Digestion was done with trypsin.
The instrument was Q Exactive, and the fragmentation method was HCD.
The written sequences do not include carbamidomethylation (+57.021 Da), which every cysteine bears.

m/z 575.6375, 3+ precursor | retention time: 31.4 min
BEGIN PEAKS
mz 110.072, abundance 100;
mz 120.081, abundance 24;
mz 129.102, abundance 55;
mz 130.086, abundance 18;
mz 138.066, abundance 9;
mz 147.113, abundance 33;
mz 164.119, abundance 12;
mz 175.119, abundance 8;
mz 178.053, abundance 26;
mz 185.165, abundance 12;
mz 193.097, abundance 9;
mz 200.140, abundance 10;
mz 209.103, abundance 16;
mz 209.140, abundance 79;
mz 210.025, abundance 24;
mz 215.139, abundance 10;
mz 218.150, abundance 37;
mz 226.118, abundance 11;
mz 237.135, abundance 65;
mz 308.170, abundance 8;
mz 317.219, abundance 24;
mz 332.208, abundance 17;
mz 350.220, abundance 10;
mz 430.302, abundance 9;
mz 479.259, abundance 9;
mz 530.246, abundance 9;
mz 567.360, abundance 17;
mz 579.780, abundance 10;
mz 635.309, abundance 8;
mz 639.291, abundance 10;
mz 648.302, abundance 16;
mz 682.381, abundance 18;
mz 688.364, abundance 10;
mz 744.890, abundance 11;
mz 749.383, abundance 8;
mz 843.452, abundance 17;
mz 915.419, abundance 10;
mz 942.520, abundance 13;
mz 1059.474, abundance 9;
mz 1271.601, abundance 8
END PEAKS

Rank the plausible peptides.
HVIESSFDKN(+0.98)HIVAK
Estimated confidence: high
Not ruled out: none

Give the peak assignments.
147.113 = y1, 218.150 = y2, 317.219 = y3, 430.302 = y4, 567.360 = y5, 682.381 = y6, 744.890 = y13^2, 237.135 = b2, 350.220 = b3, 479.259 = b4, 915.419 = b8, 579.780 = b10^2, 648.302 = b11^2, 129.102 = y1-18, 130.086 = y1-17, 200.140 = y2-18, 332.208 = b3-18, 635.309 = b6-18, 639.291 = b11-18^2, 209.140 = a2, 110.072 = H immonium, 120.081 = F immonium